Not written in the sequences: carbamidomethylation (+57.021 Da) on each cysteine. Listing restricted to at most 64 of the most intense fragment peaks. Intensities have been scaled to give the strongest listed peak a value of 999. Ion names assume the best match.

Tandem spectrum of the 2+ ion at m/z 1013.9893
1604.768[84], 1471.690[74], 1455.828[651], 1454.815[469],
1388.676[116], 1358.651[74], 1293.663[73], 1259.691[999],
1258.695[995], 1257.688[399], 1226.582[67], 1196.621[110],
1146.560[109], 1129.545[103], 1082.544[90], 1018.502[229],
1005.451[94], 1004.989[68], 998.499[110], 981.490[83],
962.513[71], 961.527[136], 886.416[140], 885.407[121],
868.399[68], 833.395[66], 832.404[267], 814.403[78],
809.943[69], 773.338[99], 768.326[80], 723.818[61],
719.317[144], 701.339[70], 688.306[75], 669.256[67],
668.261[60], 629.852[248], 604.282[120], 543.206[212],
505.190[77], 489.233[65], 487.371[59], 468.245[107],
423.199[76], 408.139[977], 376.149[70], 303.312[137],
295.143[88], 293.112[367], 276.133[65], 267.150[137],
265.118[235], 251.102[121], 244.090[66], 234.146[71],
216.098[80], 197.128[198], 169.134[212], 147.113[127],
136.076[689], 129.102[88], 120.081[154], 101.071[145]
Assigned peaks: 147.113 y1 +K, 604.282 y5, 719.317 y6 +D, 832.404 y7 +L, 1018.502 y9 +SV, 1146.560 y10 +Q, 1388.676 y12 +EI, 1604.768 y14 +SE, 295.143 b2 +FF, 423.199 b3 +Q, 768.326 b6 +SEE, 129.102 y1-H2O, 814.403 y7-H2O, 1129.545 y10-NH3, 267.150 a2, 1004.989 precursor-H2O 2+, 1005.451 precursor-NH3 2+, 101.071 Q immonium, 120.081 F immonium
Proposed sequence: FFQSEEIQSVLDNDLDK 99%
Monoisotopic mass: 2025.9531 Da
Neutral mass: 2025.964 Da

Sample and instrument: Cleavage enzyme: trypsin. Fragmentation was done with HCD.